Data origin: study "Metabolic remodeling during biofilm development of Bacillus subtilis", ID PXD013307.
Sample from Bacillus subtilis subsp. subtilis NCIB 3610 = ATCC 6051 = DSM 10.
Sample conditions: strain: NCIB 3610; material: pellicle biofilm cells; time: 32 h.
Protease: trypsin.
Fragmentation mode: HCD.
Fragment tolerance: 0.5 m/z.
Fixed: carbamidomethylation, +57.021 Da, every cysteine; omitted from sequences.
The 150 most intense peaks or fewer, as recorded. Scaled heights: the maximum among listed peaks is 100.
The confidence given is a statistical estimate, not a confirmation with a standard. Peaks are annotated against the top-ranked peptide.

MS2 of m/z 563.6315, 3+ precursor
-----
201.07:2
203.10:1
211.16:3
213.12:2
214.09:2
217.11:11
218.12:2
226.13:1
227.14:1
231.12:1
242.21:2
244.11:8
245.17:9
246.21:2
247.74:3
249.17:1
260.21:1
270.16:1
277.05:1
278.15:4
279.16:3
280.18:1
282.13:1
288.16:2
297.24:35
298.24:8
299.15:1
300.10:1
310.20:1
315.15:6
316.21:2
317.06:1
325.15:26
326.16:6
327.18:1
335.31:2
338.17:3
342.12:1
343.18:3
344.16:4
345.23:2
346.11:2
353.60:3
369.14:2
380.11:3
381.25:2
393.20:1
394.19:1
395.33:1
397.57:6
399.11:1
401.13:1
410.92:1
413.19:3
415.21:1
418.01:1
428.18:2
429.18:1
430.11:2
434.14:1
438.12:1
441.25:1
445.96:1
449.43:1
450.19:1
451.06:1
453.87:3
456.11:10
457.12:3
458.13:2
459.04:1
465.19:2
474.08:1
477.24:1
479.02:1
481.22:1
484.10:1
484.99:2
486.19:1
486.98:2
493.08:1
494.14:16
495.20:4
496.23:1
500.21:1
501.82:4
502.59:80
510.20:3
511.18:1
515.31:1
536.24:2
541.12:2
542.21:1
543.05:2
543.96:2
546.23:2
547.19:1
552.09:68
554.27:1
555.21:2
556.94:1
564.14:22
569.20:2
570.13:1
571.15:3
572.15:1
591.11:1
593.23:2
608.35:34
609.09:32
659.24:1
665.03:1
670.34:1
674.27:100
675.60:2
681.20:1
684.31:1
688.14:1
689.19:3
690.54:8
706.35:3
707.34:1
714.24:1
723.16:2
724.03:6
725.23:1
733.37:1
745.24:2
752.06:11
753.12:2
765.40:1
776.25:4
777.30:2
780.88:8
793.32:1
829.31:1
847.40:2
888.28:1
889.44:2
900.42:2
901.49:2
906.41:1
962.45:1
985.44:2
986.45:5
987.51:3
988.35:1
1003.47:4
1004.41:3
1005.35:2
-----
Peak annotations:
338.17	y2
494.14	y3
609.09	y4
706.35	y5
453.87	y7++
1003.47	y8
502.59	y8++
552.09	y9++
608.35	y10++
674.27	y11++
752.06	y13++
780.88	y14++
244.11	b3
343.18	b4
325.15	b4-H2O
456.11	b5-H2O
457.12	b5-H2O isotope
495.20	y3 isotope
707.34	y5 isotope
1004.41	y8 isotope
Possible sequences:
1) EGGVMIVPLSPDRYR, probability 99%
PTMs: none | Molecular formula: C74H121N21O22S | Monoisotopic mass: 1687.8716 Da | Cleavages seen: 12 of 14 | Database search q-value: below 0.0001 | Protein's organism: Bacillus subtilis | Precursor neutral mass: 1687.873 Da | Order not shown by the fragments: L9-S10, Y14-R15